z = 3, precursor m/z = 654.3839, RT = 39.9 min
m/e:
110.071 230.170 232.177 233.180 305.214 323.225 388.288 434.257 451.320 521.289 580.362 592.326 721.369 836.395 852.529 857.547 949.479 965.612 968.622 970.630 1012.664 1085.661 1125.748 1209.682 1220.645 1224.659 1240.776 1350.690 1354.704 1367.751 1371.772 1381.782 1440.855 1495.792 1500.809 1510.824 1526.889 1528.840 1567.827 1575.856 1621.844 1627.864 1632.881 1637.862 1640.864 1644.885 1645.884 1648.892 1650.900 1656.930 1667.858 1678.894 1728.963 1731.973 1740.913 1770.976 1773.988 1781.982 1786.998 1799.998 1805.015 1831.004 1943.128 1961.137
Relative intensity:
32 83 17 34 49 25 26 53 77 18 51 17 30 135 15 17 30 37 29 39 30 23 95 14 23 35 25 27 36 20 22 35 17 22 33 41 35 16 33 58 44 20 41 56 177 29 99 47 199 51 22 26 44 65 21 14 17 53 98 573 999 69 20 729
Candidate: (tmtpro)-ESAEDLK(tmtpro)EK(tmtpro) (confidence 90%)
Modifications: a TMTpro tag on the N-terminus, a TMTpro tag on K7 and a TMTpro tag on K9
Monoisotopic mass: 1960.1299 Da
Precursor error: +0.0 ppm
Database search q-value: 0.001
Peptide ends: one end was not made by the enzyme
Order taken from the database: none
Marked peaks: 451.320 (y1) | 580.362 (y2) | 1012.664 (y3) | 1125.748 (y4) | 1240.776 (y5) | 1440.855 (y7) | 434.257 (b1) | 521.289 (b2) | 592.326 (b3) | 721.369 (b4) | 836.395 (b5) | 949.479 (b6) | 1381.782 (b7) | 1510.824 (b8) | 1961.137 (precursor) | 305.214 (whole tag)

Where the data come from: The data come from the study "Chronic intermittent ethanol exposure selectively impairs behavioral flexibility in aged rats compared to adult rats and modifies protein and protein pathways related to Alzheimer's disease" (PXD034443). This one is from Rattus norvegicus. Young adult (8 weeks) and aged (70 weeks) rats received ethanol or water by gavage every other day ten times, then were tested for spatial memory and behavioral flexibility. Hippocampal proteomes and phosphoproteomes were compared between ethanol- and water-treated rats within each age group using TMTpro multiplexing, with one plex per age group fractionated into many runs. Recorded for this sample: material: hippocampus; time: young adult (8 weeks old at start); tmt mix: ethanol gavage and water gavage rats; fraction: 19. The proteins had been digested by trypsin. Instrument | Q Exactive HF.